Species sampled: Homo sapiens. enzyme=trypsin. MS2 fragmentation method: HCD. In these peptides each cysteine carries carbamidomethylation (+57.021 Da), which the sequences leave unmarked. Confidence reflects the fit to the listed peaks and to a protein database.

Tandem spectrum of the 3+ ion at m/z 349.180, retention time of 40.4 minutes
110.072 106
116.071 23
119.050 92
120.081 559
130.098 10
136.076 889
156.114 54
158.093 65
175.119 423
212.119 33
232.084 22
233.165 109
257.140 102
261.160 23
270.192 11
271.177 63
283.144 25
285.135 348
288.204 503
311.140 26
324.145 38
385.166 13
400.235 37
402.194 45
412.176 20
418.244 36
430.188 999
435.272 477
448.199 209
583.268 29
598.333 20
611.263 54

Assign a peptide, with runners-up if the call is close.
  HFYYFIR [very strong]

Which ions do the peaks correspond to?
b3-H2O = 430.19, imm. Y = 136.08, imm. F = 120.08, y2 = 288.20, y3 = 435.27, y1 = 175.12, b2 = 285.14, b3 = 448.20, internal FI-CO = 233.17, imm. H = 110.07, a2 = 257.14, y1-NH3 = 158.09, y2-NH3 = 271.18, b4 = 611.26, y3-NH3 = 418.24, a4 = 583.27, internal FY = 311.14, internal FY-CO = 283.14, internal FI = 261.16, y4 = 598.33, y2-H2O = 270.19

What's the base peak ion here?
The signal at m/z 430.188 is annotated b3-H2O: the first 3 residues (HFY), charge 1+ after loss of water.

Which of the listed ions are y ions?
y1, y2, y3 and y4.

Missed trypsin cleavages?
No, none.